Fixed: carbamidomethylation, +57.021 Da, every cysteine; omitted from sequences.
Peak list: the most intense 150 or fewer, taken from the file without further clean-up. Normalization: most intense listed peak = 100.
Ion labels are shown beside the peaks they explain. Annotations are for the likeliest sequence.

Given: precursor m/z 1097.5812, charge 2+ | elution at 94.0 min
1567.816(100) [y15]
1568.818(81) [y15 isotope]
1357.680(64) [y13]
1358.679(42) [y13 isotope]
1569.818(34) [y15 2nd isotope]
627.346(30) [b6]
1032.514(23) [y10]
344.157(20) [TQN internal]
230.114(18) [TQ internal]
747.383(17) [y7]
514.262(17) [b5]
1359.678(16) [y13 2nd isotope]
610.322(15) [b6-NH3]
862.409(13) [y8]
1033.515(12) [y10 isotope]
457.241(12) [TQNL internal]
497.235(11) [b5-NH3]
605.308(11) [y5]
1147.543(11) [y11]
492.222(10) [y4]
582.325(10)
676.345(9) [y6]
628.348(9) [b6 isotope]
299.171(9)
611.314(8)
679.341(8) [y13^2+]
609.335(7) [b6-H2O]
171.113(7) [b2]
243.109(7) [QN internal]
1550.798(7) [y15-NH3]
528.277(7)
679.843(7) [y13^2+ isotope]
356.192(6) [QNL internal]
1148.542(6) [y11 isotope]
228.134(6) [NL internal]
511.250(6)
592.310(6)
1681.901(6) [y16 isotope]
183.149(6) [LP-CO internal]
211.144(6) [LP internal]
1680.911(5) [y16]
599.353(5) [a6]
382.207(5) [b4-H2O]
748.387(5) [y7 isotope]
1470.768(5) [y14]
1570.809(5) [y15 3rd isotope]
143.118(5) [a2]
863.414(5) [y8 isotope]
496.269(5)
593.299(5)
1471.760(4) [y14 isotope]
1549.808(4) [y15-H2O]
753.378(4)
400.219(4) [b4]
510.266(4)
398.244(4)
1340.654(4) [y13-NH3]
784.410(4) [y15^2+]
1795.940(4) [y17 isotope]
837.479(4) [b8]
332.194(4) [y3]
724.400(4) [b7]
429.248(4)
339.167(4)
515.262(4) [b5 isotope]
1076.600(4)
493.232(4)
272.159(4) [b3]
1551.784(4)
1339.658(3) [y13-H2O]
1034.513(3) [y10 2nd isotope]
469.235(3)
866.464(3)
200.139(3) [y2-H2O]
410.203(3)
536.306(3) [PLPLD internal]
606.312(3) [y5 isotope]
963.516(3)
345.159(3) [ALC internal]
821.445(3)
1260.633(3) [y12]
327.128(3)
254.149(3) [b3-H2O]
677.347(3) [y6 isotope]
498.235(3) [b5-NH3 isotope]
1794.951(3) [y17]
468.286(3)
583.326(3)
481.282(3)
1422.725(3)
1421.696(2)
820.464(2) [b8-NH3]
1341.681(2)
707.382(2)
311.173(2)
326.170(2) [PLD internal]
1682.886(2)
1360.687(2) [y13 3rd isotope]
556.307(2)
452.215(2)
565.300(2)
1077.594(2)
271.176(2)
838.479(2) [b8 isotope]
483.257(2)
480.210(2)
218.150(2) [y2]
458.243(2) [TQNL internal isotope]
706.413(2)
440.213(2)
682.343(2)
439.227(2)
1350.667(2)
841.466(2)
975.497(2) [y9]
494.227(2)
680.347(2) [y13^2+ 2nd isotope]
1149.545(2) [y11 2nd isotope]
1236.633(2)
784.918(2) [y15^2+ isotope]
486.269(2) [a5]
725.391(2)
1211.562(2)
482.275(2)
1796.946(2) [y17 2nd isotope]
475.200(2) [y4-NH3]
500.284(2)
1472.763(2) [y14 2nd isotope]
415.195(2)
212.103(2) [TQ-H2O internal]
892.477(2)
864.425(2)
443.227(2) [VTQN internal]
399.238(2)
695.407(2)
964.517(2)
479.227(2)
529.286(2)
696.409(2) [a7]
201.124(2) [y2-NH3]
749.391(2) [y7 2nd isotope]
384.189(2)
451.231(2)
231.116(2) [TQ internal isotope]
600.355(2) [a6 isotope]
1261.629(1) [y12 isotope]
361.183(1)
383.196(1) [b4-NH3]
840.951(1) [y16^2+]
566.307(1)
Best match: AVTQNLPLPLDGIDAALCNAK [confident, 99%]
Modifications: only the fixed ones | Calculated mass: 2193.1464 Da | Bond coverage: 18 of 20 | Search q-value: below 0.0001 | Observed mass: 2193.148 Da | Order taken from the database: A1-V2, A20-K21

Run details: Taxonomy: Dicentrarchus labrax. enzyme=trypsin. The instrument used was Orbitrap Exploris 480.